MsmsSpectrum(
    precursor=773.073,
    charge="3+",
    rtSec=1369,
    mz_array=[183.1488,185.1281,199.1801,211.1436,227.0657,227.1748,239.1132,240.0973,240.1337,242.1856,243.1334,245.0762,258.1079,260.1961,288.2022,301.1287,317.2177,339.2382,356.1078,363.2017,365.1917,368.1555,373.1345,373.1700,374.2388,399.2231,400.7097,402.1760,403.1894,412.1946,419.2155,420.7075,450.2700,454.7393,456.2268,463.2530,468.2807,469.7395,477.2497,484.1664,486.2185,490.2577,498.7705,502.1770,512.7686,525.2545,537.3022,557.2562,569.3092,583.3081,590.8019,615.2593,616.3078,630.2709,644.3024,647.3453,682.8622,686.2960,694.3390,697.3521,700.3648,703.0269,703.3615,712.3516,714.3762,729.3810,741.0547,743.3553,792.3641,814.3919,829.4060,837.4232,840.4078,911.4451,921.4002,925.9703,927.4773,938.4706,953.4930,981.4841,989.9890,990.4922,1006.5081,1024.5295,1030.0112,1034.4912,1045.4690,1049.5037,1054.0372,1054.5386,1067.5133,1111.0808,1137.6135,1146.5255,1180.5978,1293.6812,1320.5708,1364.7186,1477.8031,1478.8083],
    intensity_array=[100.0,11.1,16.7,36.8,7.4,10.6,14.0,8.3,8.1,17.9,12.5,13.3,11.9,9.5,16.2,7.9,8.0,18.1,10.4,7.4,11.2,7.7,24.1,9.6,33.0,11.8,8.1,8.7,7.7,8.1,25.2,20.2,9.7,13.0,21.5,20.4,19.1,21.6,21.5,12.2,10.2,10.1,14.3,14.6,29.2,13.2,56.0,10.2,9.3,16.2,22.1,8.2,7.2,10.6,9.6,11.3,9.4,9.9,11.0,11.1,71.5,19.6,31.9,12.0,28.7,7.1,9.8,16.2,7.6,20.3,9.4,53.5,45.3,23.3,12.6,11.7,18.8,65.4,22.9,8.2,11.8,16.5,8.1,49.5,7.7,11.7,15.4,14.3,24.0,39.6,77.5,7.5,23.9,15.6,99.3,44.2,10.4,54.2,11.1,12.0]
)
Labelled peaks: {"a2": 183.1488, "int IA": 185.1281, "int IL-CO": 199.1801, "b2": 211.1436, "int ED-H2O": 227.0657, "int IL": 227.1748, "int TH": 239.1132, "int EQ-H2O": 240.0973, "y2-H2O": 242.1856, "int LE": 243.1334, "int ED": 245.0762, "int EQ": 258.1079, "y2": 260.1961, "int HY": 301.1287, "y3": 317.2177, "b3": 339.2382, "int ETH": 368.1555, "int DEQ": 373.1345, "int KED": 373.1700, "y4": 374.2388, "int THY": 402.1760, "b7-NH3^2+": 412.1946, "y7^2+": 419.2155, "b7^2+": 420.7075, "b4-H2O": 450.2700, "b4": 468.2807, "y8^2+": 469.7395, "b8^2+": 477.2497, "int DEQI": 486.2185, "int EDEQ": 502.1770, "b9^2+": 512.7686, "y9-H2O^2+": 525.2545, "y5": 537.3022, "b10^2+": 569.3092, "b5": 583.3081, "y10^2+": 590.8019, "y11^2+": 647.3453, "y12^2+": 682.8622, "b6-H2O": 694.3390, "y6": 700.3648, "y18^3+": 703.0269, "y18^3+ iso1": 703.3615, "b6": 712.3516, "y7": 837.4232, "b7": 840.4078, "y8": 938.4706, "b8": 953.4930, "y17-NH3^2+": 981.4841, "y17^2+": 989.9890, "y17^2+ iso1": 990.4922, "b9": 1024.5295, "y9-H2O": 1049.5037, "y18^2+": 1054.0372, "y18^2+ iso1": 1054.5386, "y9": 1067.5133, "b10": 1137.6135, "y10": 1180.5978, "y11": 1293.6812, "y12": 1364.7186, "y13": 1477.8031, "y13 iso1": 1478.8083}
First choice: PLKEDEQIAILETHYYGGIK (confident)
Calculated monoisotopic mass: 2316.2002 Da | Explained intensity: 76% | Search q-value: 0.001 | Source protein: M18 family aminopeptidase (lap, B5Y7J5) | Position in protein: 109-128 | Order not shown by the fragments: P1-L2, I19-K20

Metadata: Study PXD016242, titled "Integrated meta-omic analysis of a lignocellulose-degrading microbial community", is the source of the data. The sample: organism: SEM1b microbial consortium (Ruminiclostridium thermocellum, Coprothermobacter proteolyticus, Methanothermobacter thermautotrophicus and others); material: cells from culture; medium: spruce cellulose medium; time: 18 h. The digesting enzyme was trypsin. Instrument: Q Exactive (fragmentation by HCD).